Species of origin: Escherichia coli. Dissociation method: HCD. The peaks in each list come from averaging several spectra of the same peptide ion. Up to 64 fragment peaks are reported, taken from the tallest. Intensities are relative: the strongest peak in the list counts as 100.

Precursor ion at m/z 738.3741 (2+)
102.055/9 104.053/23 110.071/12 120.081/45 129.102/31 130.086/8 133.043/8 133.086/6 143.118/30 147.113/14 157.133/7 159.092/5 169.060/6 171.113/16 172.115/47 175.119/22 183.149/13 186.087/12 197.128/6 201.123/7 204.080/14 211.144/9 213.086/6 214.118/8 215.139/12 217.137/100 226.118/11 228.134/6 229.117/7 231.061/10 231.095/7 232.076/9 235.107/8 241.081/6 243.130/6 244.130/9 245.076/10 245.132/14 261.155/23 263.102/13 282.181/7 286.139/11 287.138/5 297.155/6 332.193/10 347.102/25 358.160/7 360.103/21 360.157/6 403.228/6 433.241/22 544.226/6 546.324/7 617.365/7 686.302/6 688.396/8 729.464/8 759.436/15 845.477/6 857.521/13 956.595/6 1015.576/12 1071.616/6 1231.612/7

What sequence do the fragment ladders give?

The precursor is at m/z 738.3741, its charge is 2+, and its neutral mass is 1474.734 Da.

The y-ion series, read from the C-terminus, with a start of 19.018 (water plus a proton):
y1 147.113: +128.095 = K
y2 261.155: +114.042 = N
y3 332.193: +71.038 = A
y4 433.241: +101.048 = T
y5 546.324: +113.083 = L/I
y6 617.365: +71.041 = A
y7 688.396: +71.031 = A
y8 759.436: +71.040 = A
y ion 1231.612: +472.176 = a gap, not read here
What is left from the last y ion to MH+: 244.13 = possibly F + P, or L/I + M (order not shown)

Stepping through the b ions from the N-terminus, beginning from a proton (1.007):
b2 245.132: +244.125 = possibly F + P, or L/I + M (order not shown)
b3 360.157: +115.025 = D

Between the cleavages of b 360.157 and y 759.436, by the precursor mass: 357.16 = a gap, not read here

These steps get as far as [gap 244.125]D[gap 357.16]AAALTANK, leaving the gaps open. Read L as L or I.

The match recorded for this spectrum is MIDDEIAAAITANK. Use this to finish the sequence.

244.125 = MI (calculated 244.125)
357.16 = DEI (calculated 357.154)
Total: 1474.734 Da calculated, 1474.734 Da from the precursor.

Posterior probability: 99%
Matched peaks:
a(2) 217.137
y(1)-H2O 129.102
imm M 104.053
y(2) 261.155
y(4) 433.241
internal DDE 360.103
y(8) 759.436
y(1) 147.113
b(2) 245.132
y(3) 332.193
imm E 102.055
y(2)-NH3 244.130
y(7) 688.396
y(1)-NH3 130.086
internal AAA 214.118
y(12) 1231.612
y(5) 546.324
internal DEI 358.160
y(6) 617.365
b(3) 360.157
internal TAN 287.138